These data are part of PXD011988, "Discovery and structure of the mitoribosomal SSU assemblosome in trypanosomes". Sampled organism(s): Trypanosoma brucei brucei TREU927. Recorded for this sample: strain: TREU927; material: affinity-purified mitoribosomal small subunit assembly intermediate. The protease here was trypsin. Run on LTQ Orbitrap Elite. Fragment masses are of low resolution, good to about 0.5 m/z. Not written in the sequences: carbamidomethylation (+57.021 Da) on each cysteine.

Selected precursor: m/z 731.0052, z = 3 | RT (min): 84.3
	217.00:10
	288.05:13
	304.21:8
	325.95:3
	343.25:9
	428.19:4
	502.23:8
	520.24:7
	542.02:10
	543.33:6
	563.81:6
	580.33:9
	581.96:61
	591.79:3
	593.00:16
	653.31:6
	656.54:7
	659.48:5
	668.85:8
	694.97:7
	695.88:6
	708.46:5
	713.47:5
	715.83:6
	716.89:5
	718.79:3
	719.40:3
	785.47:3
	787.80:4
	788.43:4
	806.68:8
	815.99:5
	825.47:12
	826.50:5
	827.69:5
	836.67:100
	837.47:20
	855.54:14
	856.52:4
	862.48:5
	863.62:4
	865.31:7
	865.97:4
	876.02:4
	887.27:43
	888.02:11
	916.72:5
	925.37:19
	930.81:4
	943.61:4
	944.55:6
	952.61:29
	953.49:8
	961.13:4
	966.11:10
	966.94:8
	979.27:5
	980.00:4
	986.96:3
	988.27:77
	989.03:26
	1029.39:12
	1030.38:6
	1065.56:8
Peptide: no peptide assigned
Measured neutral mass: 2189.994 Da